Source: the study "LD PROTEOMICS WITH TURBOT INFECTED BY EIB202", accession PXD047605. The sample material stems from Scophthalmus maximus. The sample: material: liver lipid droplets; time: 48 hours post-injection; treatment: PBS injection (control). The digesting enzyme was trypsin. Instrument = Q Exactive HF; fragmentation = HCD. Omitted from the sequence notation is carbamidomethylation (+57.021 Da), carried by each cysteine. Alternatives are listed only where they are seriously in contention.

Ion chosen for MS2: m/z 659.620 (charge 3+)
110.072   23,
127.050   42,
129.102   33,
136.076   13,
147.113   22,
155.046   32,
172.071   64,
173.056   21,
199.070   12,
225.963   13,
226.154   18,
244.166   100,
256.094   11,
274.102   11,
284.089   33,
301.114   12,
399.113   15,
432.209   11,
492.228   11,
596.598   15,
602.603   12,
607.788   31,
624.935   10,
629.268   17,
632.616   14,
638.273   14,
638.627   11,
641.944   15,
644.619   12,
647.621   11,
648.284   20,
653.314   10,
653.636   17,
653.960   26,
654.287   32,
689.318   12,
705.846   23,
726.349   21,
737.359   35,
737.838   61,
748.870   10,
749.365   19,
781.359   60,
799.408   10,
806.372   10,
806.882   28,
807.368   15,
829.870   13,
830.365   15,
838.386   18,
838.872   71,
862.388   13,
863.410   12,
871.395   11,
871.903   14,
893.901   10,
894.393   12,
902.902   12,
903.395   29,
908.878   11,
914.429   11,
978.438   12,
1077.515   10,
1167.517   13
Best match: GNEDSPYHVN(deam)HTM(ox)AYPK
Certainty: 0.99
Bonds covered: 12 of 16
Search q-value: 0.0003
Residues whose order the peaks leave open: G1-N2, T12-Y15
Peak identities:
y2	244.166
y14^2	838.872
b2	172.071
y12^2	737.838
y13^2	781.359
b3-NH3	284.089
y1-H2O	129.102
b2-NH3	155.046
y10^2	607.788
y15^2	903.395
y12-CH4SO^2	705.846
Imm-H	110.072
y1	147.113
y6	726.349
y13-CH4SO^2	749.365
y2-H2O	226.154
y14-NH3^2	830.365
b4-NH3	399.113
y15-CH4SO^2 M+1	871.903
y14-H2O^2	829.870
Imm-Y	136.076
y15-H2O^2	894.393
b3	301.114
y7	863.410
y8	978.438
y15^3	602.603
y11^2	689.318
y15-CH4SO^2	871.395
y7^2	432.209
y7-CH4SO	799.408
y9	1077.515